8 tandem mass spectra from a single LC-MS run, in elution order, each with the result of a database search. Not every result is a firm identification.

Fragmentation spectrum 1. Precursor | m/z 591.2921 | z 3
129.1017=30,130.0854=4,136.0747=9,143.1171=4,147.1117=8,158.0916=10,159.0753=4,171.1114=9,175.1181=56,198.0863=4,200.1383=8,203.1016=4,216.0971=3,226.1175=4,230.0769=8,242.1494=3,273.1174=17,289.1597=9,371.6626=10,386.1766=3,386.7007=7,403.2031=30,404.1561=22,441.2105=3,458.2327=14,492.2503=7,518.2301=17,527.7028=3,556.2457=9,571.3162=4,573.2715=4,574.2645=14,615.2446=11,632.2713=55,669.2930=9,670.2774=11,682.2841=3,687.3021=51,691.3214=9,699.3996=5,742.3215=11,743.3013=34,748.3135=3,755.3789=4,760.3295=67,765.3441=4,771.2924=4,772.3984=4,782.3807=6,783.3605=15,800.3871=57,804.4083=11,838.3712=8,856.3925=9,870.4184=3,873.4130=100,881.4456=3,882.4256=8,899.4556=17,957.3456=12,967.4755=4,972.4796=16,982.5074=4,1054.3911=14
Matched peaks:
* 175.1181 = y1+ +R
* 289.1597 = y2+ +N
* 403.2031 = y3+ +N
* 518.2301 = y4+ +D
* 632.2713 = y5+ +N
* 760.3295 = y6+ +Q
* 873.4130 = y7+ +I
* 972.4796 = y8+ +V
* 159.0753 = b2+ +GT
* 216.0971 = b3+ +G
* 458.2327 = b5+ +NK
* 687.3021 = b7+ +NN(deam)
* 800.3871 = b8+ +I
* 899.4556 = b9+ +V
* 158.0916 = y1-NH3+
* 386.1766 = y3-NH3+
* 615.2446 = y5-NH3+
* 742.3215 = y6-H2O+
* 743.3013 = y6-NH3+
* 371.6626 = y6-H2O++
* 856.3925 = y7-NH3+
* 198.0863 = b3-H2O+
* 441.2105 = b5-NH3+
* 669.2930 = b7-H2O+
* 670.2774 = b7-NH3+
* 782.3807 = b8-H2O+
* 783.3605 = b8-NH3+
* 881.4456 = b9-H2O+
* 882.4256 = b9-NH3+
* 230.0769 = NN(deam) internal
* 242.1494 = IQ internal
* 273.1174 = TGN internal
Best hit: GTGNKNN(deam)IVIQNDNNR
Probability correct: 0.45
Alternatives: GTGNKN(deam)NIVIQNDNNR 0.35; GTGN(deam)KNNIVIQNDNNR 0.15
The site of the modification is ambiguous.

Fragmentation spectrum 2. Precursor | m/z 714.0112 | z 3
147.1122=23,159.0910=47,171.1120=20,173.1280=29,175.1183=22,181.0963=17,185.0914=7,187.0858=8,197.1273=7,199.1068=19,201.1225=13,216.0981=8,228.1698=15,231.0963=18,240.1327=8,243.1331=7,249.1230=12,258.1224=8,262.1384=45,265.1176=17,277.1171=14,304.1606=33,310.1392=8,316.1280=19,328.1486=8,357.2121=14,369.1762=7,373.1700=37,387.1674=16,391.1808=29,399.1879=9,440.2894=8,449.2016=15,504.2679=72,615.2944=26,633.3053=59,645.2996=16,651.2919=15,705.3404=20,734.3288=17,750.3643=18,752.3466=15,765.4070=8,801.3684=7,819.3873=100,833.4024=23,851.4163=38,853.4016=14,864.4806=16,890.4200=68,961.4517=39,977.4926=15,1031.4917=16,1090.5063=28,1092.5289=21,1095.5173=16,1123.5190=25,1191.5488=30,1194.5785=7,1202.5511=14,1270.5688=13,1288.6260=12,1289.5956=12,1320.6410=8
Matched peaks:
* 147.1122 = y1+ +K
* 262.1384 = y2+ +D
* 391.1808 = y3+ +E
* 504.2679 = y4+ +I
* 633.3053 = y5+ +E
* 819.3873 = y6+ +W
* 890.4200 = y7+ +A
* 961.4517 = y8+ +A
* 1090.5063 = y9+ +E
* 1191.5488 = y10+ +T
* 228.1698 = b2+ +VK
* 357.2121 = b3+ +E
* 750.3643 = b6+ +YTE
* 851.4163 = b7+ +T
* 1320.6410 = b12+
* 373.1700 = y3-H2O+
* 187.0858 = y3-H2O++
* 615.2944 = y5-H2O+
* 801.3684 = y6-H2O+
* 833.4024 = b7-H2O+
* 1031.4917 = b9-H2O+
* 171.1120 = TP-CO internal
* 181.0963 = TP-H2O internal
* 199.1068 = TP internal
* 231.0963 = TE internal
* 243.1331 = EI internal
* 258.1224 = AW internal
* 265.1176 = YT internal
* 310.1392 = ETP-H2O internal
* 316.1280 = WE internal
* 328.1486 = ETP internal
* 387.1674 = AWE internal
* 399.1879 = PTEA internal
* 159.0910 = Imm-W
Best hit: VKEYTETPTEAAWEIEDK selected as M+1
Probability correct: 0.99

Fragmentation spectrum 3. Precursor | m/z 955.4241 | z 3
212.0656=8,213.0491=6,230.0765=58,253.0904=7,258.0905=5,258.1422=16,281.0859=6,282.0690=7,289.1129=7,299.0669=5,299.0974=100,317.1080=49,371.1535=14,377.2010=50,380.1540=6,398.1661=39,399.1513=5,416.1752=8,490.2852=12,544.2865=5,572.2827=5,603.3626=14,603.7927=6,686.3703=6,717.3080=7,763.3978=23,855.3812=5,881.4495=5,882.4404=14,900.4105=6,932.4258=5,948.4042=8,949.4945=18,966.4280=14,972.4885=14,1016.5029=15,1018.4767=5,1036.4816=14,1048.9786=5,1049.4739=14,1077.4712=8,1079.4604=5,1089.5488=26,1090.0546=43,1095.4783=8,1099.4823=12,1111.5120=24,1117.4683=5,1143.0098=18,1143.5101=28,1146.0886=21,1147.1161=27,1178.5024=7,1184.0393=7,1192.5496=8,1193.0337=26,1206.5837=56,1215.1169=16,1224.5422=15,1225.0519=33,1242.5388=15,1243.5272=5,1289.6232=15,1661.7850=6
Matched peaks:
* 377.2010 = y3+ +TEK
* 490.2852 = y4+ +I
* 603.3626 = y5+ +L
* 763.3978 = y6+ +C(cam)
* 949.4945 = y8+ +SV
* 1206.5837 = y10+ +PC(cam)
* 603.7927 = y10++
* 1048.9786 = y17++
* 1143.0098 = y19++ +ST
* 1224.5422 = y20++ +Y
* 230.0765 = b2+ +DN
* 317.1080 = b3+ +S
* 416.1752 = b4+ +V
* 258.1422 = y2-H2O+
* 1289.6232 = y11-CH4SO+
* 1661.7850 = y14-CH4SO+
* 1192.5496 = y20-CH4SO++
* 212.0656 = b2-H2O+
* 213.0491 = b2-NH3+
* 299.0974 = b3-H2O+
* 398.1661 = b4-H2O+
* 399.1513 = b4-NH3+
* 289.1129 = a3+
* 253.0904 = HD internal
* 258.0905 = PC(cam) internal
* 1049.4739 = y17++ isotope
* 1143.5101 = y19++ isotope
* 1225.0519 = y20++ isotope
Best hit: DNSVYSTSFHDKEM(ox)PC(cam)SVC(cam)LITEK selected as M+1
Probability correct: 0.98

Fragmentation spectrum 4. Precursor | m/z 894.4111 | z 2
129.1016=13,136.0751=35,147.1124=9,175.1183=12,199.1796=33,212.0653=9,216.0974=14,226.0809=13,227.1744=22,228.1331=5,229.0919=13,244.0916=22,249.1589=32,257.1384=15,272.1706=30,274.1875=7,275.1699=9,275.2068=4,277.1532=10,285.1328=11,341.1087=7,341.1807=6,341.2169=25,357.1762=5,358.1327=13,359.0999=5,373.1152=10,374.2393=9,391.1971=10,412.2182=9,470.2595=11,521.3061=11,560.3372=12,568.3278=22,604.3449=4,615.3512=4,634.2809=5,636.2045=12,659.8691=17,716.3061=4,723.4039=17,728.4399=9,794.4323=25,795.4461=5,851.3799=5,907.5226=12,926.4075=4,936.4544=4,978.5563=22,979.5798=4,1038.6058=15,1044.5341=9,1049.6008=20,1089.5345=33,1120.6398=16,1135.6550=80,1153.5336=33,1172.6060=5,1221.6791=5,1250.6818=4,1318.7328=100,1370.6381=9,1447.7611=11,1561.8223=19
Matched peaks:
* 147.1124 = y1+ +K
* 275.1699 = y3+ +GA
* 374.2393 = y4+ +V
* 521.3061 = y5+ +F
* 1153.5336 = y10+
* 277.1532 = b2+ +YI
* 391.1971 = b3+ +N
* 634.2809 = b5+ +NE
* 129.1016 = y1-H2O+
* 604.3449 = y6-CH4SO+
* 1089.5345 = y10-CH4SO+
* 249.1589 = a2+
* 136.0751 = Imm-Y
Best hit: YINNEPC(cam)DLM(ox)FVGAK selected as M+1
Probability correct: 0.90

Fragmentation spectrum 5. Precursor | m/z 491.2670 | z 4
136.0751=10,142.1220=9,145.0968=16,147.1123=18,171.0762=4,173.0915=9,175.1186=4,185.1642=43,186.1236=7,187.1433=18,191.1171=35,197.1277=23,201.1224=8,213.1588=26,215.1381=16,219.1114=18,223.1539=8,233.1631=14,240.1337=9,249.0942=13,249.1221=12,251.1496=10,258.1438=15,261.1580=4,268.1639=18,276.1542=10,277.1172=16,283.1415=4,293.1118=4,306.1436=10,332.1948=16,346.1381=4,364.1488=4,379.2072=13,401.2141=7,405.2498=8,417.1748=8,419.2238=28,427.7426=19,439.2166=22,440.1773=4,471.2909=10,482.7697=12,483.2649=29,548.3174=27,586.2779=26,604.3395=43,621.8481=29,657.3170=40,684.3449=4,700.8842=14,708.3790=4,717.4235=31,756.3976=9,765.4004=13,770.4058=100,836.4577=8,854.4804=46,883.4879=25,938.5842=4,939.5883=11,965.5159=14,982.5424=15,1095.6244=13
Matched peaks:
* 147.1123 = y1+ +K
* 419.2238 = y4+ +GSQ
* 604.3395 = y5+ +K(cam)
* 717.4235 = y6+ +I
* 854.4804 = y7+ +H
* 427.7426 = y7++
* 982.5424 = y8+ +Q
* 1095.6244 = y9+ +L
* 548.3174 = y9++
* 621.8481 = y10++ +F
* 700.8842 = y12++ +SA
* 765.4004 = y13++ +E
* 215.1381 = b2+ +IT
* 258.1438 = y2-NH3+
* 173.0915 = y3-NH3++
* 401.2141 = y4-H2O+
* 965.5159 = y8-NH3+
* 482.7697 = y8-H2O++
* 483.2649 = y8-NH3++
* 756.3976 = y13-H2O++
* 197.1277 = b2-H2O+
* 268.1639 = b3-H2O+
* 187.1433 = a2+
* 191.1171 = AF-CO internal
* 219.1114 = AF internal
* 223.1539 = HI-CO internal
* 233.1631 = FL-CO internal
* 249.1221 = FE-CO internal
* 251.1496 = HI internal
* 261.1580 = FL internal
* 277.1172 = FE internal
* 306.1436 = SAF internal
* 332.1948 = AFL internal
* 346.1381 = FES-H2O internal
* 364.1488 = FES internal
* 379.2072 = LQH internal
Best hit: ITAFESAFLQHIK(cam)GSQK
Probability correct: 0.75
Alternatives: none of these 0.25

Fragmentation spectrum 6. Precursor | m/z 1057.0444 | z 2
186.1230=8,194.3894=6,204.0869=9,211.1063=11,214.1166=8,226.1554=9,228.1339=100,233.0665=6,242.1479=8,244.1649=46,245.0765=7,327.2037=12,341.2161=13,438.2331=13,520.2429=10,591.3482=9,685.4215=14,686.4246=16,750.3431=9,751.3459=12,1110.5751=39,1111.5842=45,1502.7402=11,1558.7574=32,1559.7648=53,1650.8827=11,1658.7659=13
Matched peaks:
* 244.1649 = y2+ +PK
* 591.3482 = y5+ +FTV
* 1110.5751 = y10+
* 1558.7574 = y15+
* 228.1339 = b2+ +VQ
* 341.2161 = b3+ +I
* 226.1554 = y2-H2O+
* 211.1063 = b2-NH3+
* 438.2331 = b4-NH3+
* 186.1230 = NV-CO internal
* 214.1166 = NV internal
* 242.1479 = QI internal
* 327.2037 = INV internal
* 1111.5842 = y10+ isotope
* 1559.7648 = y15+ isotope
Best hit: VQINVGGGYNPTTGYFTVPK selected as M+1
Probability correct: 0.90

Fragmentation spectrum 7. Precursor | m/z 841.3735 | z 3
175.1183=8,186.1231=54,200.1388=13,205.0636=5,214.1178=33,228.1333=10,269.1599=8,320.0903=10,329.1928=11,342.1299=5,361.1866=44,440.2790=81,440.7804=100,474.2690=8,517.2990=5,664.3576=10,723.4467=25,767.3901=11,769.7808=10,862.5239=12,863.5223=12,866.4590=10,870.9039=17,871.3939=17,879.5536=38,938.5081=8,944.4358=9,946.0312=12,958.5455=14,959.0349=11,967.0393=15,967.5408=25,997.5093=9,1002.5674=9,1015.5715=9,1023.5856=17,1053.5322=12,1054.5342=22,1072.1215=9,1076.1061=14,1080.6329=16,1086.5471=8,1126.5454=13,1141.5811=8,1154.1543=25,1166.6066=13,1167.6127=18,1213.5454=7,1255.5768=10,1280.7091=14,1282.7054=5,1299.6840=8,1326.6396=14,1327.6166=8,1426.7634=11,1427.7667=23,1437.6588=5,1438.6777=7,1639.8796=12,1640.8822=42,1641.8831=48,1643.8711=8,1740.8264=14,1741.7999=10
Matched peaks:
* 517.2990 = y5+
* 664.3576 = y6+ +F
* 1141.5811 = y10+
* 1740.8264 = y15+
* 870.9039 = y15++
* 944.4358 = y16++ +F
Best hit: GSGIDGM(ox)FPEDEESFDKFGEAIK selected as M+1
Probability correct: 0.60
Alternatives: none of these 0.40

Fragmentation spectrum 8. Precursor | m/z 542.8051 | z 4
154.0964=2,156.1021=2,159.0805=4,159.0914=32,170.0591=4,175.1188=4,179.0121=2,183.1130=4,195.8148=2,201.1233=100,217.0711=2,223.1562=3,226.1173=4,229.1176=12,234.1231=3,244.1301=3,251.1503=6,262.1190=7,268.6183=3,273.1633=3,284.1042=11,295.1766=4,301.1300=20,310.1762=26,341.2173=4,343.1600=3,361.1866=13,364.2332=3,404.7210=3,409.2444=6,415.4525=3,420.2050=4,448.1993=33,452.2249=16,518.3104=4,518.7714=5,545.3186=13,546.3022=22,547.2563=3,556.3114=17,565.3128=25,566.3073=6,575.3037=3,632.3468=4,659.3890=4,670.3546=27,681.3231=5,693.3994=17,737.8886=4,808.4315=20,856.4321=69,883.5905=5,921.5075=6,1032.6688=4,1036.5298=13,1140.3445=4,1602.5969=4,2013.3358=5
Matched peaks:
* 175.1188 = y1+ +R
* 452.2249 = y3+ +NY
* 565.3128 = y4+ +L
* 693.3994 = y5+ +K
* 808.4315 = y6+ +D
* 404.7210 = y6++
* 921.5075 = y7+ +L
* 1036.5298 = y8+ +D
* 518.7714 = y8++
* 632.3468 = y10++ +NL
* 737.8886 = b13++
* 566.3073 = y9-H2O++
* 295.1766 = b3-H2O+
* 409.2444 = b4-NH3+
* 545.3186 = b5-H2O+
* 546.3022 = b5-NH3+
* 273.1633 = b5-H2O++
* 659.3890 = b6-NH3+
* 343.1600 = LDN internal
* 364.2332 = ILH internal
Best hit: QAILHILDNLDLDKLNYR selected as M+1
Probability correct: 0.90

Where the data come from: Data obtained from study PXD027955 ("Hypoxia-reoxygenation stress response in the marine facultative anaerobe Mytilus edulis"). Taxon: Mytilus edulis. Sample details: material: digestive gland mitochondria; extract: phosphoprotein enrichment; treatment: normoxic control. The protease here was trypsin. The peptides were measured on Q Exactive.